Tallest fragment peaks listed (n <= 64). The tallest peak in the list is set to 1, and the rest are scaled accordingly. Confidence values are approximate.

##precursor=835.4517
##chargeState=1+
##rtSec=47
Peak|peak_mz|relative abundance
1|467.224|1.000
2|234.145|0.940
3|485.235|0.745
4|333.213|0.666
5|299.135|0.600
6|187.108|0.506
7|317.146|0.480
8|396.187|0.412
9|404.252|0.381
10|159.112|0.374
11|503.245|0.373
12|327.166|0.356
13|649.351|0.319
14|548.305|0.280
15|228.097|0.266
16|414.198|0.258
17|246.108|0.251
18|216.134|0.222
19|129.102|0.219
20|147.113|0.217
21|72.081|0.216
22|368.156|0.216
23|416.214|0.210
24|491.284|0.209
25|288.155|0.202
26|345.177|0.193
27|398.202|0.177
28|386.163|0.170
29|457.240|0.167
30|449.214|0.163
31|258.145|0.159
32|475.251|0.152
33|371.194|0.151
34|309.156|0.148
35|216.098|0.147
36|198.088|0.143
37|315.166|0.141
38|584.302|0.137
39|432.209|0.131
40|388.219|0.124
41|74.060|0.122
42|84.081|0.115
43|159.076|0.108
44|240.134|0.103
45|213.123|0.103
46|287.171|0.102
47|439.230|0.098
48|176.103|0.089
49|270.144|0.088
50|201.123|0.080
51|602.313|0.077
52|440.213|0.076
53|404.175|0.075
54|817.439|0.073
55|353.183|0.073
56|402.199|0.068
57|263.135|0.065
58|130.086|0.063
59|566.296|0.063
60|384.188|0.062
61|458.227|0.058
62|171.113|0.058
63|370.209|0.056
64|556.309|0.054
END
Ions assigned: 234.145 y2 | 485.235 b6-H2O | 333.213 y3 | 187.108 b2 | 317.146 TGSA internal | 404.252 y4 | 159.112 a2 | 503.245 b6 | 327.166 b4-H2O | 649.351 y7 | 548.305 y6 | 228.097 TGS-H2O internal | 414.198 b5-H2O | 246.108 TGS internal | 216.134 y2-H2O | 129.102 y1-H2O | 147.113 y1 | 72.081 Imm-V | 491.284 y5 | 288.155 b3 | 345.177 b4 | 258.145 VTG internal | 475.251 a6 | 216.098 GSA internal | 198.088 GSA-H2O internal | 315.166 GSAV internal | 584.302 b7-H2O | 432.209 b5 | 74.060 Imm-T | 84.081 Imm-K-NH3 | 159.076 TG internal | 240.134 VTG-H2O internal | 201.123 VT internal | 602.313 b7 | 817.439 parent-H2O | 171.113 AV internal
Matches:
  SVTGSAVSK - 0.99
Modifications: none
Formula: C34H62N10O14
Calculated mass: 834.4447 Da
Precursor mass error: -0.3 ppm
Backbone bonds with an ion: 7 of 8
From protein: Phosphatidylinositol-binding clathrin assembly protein (PICALM, Q13492)
Observed mass: 834.444 Da
Order not shown by the fragments: S1-V2

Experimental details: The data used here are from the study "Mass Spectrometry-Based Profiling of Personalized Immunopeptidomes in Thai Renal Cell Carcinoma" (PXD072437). Derived from Homo sapiens. Sample conditions: material: kidney tumour tissue; clinical group: renal cell carcinoma; extract: HLA class I immunopeptides (W6/32 immunoprecipitation); fraction: 9. Enzyme: none (no digestion step). MS/MS acquired on Q Exactive HF.